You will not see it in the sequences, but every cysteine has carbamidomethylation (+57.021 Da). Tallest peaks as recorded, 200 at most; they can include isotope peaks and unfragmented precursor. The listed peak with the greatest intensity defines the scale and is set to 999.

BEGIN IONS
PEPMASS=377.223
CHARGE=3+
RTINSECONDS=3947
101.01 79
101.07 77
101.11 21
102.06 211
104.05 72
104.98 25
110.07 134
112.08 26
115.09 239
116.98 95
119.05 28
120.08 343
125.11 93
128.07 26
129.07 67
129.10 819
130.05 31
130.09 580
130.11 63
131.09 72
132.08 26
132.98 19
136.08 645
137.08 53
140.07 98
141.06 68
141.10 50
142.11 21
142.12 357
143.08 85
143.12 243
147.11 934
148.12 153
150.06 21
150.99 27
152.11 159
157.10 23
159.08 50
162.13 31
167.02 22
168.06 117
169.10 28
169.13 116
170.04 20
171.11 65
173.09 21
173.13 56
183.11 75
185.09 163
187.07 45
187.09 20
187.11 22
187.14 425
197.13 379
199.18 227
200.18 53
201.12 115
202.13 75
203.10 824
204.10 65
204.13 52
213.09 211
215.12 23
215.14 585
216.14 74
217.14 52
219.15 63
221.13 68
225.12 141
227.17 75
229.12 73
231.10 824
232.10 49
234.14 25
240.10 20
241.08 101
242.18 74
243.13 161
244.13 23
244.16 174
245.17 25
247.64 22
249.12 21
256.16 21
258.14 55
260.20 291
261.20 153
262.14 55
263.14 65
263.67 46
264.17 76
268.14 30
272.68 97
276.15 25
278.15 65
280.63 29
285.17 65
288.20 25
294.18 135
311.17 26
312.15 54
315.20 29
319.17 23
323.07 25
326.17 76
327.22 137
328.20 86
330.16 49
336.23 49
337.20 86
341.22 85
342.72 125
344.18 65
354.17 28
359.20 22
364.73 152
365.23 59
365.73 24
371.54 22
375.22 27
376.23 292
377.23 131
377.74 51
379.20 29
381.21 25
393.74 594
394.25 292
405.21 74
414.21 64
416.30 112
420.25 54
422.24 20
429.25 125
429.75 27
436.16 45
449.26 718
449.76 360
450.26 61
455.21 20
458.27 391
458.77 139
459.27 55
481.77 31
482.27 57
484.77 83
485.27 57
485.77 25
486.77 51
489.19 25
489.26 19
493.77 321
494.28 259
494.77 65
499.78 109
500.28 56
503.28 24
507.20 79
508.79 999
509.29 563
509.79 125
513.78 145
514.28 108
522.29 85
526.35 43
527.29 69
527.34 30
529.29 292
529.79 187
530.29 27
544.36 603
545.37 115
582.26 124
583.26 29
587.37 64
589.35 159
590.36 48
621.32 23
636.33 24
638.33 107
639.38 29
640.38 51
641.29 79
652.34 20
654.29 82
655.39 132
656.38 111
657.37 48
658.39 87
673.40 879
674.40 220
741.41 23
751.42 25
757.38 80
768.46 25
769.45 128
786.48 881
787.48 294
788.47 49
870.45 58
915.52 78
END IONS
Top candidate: LTELEQRIK (99%)
Modifications: none; Elemental formula: C49H88N14O16; Calculated mass: 1128.6503 Da; Protein match: Ankyrin repeat domain-containing protein 17 (ANKRD17, O75179); Residues: 815-823; Order not fixed by the main ion series: none
Marked peaks:
508.79 y8^2
147.11 y1
786.48 y6
673.40 y5
203.10 TE-CO internal
231.10 TE internal
129.10 y1-H2O
449.26 y7-H2O^2
544.36 y4
393.74 y6^2
215.14 b2
130.09 y1-NH3
509.29 y8^2 isotope
187.14 a2
458.27 y7^2
197.13 b2-H2O
449.76 y7-H2O^2 isotope
787.48 y6 isotope
394.25 y6^2 isotope
260.20 y2
674.40 y5 isotope
213.09 TE-H2O internal
102.06 imm. E
243.13 EL internal
148.12 y1 isotope
225.12 EL-H2O internal
458.77 y7^2 isotope
655.39 y5-H2O
769.45 y6-NH3
509.79 y8^2 2nd isotope
416.30 y3
656.38 y5-NH3
499.78 y8-H2O^2
272.68 y4^2
328.20 y5-H2O^2
337.20 y5^2
915.52 y7
101.07 imm. Q
326.17 b3-H2O
264.17 y4-NH3^2
216.14 b2 isotope
242.18 y2-H2O
131.09 y1-NH3 isotope
527.29 LEQR internal
285.17 QR internal
344.18 b3
204.10 TE-CO internal isotope
414.21 EQR internal
130.11 y1-H2O isotope
450.26 y7-H2O^2 2nd isotope
500.28 y8-H2O^2 isotope
459.27 y7^2 2nd isotope
232.10 TE internal isotope
526.35 y4-H2O
101.11 imm. K

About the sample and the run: The biological source of the sample is Homo sapiens. Recorded for this sample: material: colorectal tissue, microdissected cells (FFPE); clinical group: adenoma. Cleavage enzyme: trypsin. Fragmentation = HCD.